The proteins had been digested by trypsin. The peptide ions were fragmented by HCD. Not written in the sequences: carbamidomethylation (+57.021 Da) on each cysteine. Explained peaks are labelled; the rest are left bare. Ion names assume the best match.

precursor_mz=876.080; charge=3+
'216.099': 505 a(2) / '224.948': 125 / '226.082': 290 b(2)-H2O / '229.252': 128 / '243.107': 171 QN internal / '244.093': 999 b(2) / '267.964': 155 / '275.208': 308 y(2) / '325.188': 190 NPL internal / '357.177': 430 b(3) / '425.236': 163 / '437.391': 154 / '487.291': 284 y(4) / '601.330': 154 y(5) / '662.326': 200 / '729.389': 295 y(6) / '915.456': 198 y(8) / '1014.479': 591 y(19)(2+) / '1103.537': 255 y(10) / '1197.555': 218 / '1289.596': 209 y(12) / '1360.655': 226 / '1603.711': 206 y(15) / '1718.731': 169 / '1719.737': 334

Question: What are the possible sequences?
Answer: NEIQNPLVDNEAADSTADQNPDKK (prob. 99%)

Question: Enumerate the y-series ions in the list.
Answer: y2, y4, y5, y6, y8, y10, y12, y15 and y19.